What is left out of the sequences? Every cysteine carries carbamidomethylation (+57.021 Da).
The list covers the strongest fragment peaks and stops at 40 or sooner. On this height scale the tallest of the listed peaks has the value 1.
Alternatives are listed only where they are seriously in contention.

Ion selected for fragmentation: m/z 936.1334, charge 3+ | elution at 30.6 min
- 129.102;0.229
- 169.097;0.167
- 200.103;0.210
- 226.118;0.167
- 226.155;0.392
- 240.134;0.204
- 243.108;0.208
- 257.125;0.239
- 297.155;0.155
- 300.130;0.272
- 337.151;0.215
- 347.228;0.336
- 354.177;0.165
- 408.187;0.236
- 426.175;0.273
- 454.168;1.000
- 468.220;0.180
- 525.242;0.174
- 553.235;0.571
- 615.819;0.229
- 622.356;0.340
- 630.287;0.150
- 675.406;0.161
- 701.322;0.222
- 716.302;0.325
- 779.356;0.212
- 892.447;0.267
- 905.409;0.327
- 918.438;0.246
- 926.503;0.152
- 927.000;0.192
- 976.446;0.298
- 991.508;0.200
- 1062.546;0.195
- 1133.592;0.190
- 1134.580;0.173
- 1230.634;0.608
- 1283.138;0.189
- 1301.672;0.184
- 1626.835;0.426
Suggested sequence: (+43.01)-AQGPAASAEEPKPVEAPAANSDQTVTVK
Reliability: 90%
Next best: none
Mods: carbamylation on the N-terminus | Chemical formula: C118H192N34O45 | Monoisotopic mass: 2805.3781 Da | Intensity explained: 49% | Backbone bonds with an ion: 13 of 27 | Source protein: Brain acid soluble protein 1 (BASP1, P80723) | Organism: Homo sapiens
Fragment matches: 129.102 y1-H2O | 226.118 internal-GPA | 240.134 internal-PAA | 243.108 b2 | 257.125 internal-AAN | 297.155 internal-GPAA | 300.130 b3 | 347.228 y3 | 354.177 internal-QGPA | 468.220 b5 | 615.819 y12++ | 622.356 internal-PKPVEA | 675.406 y6 | 926.503 y18++ | 927.000 y18++ 13C | 991.508 y9 | 1062.546 y10 | 1133.592 y11 | 1134.580 y22++ | 1230.634 y12 | 1301.672 y13 | 1626.835 y16

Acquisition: Sample from Homo sapiens. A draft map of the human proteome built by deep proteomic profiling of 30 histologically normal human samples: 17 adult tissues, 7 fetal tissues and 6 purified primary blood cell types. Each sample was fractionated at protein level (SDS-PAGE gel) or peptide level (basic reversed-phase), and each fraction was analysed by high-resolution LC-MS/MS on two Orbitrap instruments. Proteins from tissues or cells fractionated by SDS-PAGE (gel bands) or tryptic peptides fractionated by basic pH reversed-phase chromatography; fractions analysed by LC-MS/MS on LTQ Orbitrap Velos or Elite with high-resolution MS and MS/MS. Recorded for this sample: clinical group: histologically normal; time: adult; material: monocytes; extract: basic reversed-phase peptide fractionation; method: basic reversed-phase fractionation, LTQ Orbitrap Elite; fraction: 14. Proteins were proteolysed with trypsin. The fragments were produced by HCD.